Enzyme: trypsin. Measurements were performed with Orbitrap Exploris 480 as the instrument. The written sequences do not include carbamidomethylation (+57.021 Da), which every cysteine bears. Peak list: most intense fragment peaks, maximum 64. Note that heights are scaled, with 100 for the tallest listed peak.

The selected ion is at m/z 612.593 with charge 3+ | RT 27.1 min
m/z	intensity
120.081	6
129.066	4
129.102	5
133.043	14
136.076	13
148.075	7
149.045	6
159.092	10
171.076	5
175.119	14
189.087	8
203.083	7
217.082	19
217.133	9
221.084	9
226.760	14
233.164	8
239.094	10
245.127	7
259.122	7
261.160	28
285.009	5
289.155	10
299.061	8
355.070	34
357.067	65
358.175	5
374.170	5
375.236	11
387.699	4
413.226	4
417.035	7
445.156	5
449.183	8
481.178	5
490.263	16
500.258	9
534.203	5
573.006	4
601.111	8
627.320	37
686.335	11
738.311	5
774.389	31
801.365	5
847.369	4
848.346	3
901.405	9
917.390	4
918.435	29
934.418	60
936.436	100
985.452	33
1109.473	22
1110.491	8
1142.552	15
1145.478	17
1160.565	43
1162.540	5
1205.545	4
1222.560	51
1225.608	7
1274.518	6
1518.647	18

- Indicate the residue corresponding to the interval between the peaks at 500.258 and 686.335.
  For a gap of 186.077, the match is tryptophan (W), with residue mass 186.079.

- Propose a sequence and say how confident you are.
  - TDTPFECPSDWSTHR, 99%

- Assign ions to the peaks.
  175.119 y1; 413.226 y3; 500.258 y4; 686.335 y5; 801.365 y6; 985.452 y8; 1145.478 y9; 1274.518 y10; 1518.647 y12; 217.082 b2; 189.087 a2; 120.081 imm F; 133.043 imm C(cam); 159.092 imm W

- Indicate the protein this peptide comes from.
  BATXCTL35 (A0A1L8D619, Bothrops atrox), residues 21 to 35; number of other genes with the same peptide: 1.

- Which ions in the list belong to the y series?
  y1, y3, y4, y5, y6, y8, y9, y10 and y12.